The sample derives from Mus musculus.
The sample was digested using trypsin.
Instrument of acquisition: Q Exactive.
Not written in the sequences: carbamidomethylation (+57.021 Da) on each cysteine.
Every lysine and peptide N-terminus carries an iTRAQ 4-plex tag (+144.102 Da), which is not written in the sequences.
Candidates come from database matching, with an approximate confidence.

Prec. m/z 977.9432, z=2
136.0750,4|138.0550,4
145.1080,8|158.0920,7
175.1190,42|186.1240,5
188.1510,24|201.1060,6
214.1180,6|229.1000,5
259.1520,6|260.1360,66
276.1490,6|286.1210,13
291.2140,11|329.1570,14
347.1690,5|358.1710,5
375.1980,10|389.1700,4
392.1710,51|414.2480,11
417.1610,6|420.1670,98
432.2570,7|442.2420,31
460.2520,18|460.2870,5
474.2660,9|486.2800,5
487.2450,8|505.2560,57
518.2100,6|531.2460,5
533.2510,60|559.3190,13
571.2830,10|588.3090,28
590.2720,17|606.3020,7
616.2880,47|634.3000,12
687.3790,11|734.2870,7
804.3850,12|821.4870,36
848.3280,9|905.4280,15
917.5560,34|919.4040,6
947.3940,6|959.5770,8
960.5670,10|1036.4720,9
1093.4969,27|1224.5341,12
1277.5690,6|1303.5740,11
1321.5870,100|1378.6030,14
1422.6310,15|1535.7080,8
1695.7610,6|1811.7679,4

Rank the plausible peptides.
1. DCLTPMGMTSENVAER (0.99)

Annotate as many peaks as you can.
145.1080,cleaved tag
158.0920,y1-NH3
175.1190,y1
186.1240,internal-NV-CO
201.1060,internal-PM-CO
214.1180,internal-NV
229.1000,internal-PM
260.1360,b1
286.1210,internal-PMG
358.1710,y3-NH3
375.1980,y3
392.1710,a2
417.1610,internal-PMGM
420.1670,b2
474.2660,y4
505.2560,a3
518.2100,internal-PMGMT
533.2510,b3
571.2830,y5-NH3
588.3090,y5
606.3020,a4
616.2880,b4-H2O
634.3000,b4
804.3850,y7
905.4280,y8
919.4040,b7
1036.4720,y9
1093.4969,y10
1224.5341,y11
1303.5740,y12-H2O
1321.5870,y12
1422.6310,y13
1535.7080,y14
1695.7610,y15

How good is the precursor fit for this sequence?
The computed m/z is 977.9431; the error is therefore +0.1 ppm.

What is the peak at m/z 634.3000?
m/z 634.3000 corresponds to b4, i.e. the first 4 residues (DCLT), charge 1+.

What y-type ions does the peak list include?
y1, y3, y4, y5, y7, y8, y9, y10, y11, y12, y13, y14 and y15.

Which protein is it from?
3-ketoacyl-CoA thiolase A, peroxisomal (Acaa1a, Q921H8), residues 176 to 191.